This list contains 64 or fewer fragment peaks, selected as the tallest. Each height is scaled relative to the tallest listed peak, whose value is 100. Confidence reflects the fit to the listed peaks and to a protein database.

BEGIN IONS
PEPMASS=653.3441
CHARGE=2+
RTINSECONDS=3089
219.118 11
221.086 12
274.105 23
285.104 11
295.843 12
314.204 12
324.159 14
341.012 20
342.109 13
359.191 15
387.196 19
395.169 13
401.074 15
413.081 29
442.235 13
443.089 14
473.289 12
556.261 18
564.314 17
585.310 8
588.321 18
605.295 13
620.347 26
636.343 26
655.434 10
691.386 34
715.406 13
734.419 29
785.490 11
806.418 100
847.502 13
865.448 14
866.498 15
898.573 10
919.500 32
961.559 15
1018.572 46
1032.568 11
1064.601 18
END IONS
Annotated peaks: 473.289 y4, 620.347 y5, 691.386 y6, 806.418 y7, 919.500 y8, 1032.568 y9, 274.105 b3
Sequence: ASDLIDAFLANR
Estimated probability: 99%
Calculated mass: 1304.6725 Da | Matched intensity: 32% | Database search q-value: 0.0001 | Precursor neutral mass: 1304.674 Da
Probably co-isolated: VWGNLVAFLER [z=2] - 564.314 y4, 734.419 y6, 847.502 y7, 1018.572 y9

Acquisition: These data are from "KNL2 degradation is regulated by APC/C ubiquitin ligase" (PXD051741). Organism of origin: Arabidopsis thaliana. Recorded for this sample: extract: IgG bead affinity purification, in-gel tryptic digest. The proteins underwent trypsin digestion. Measurements were performed with maXis as the instrument.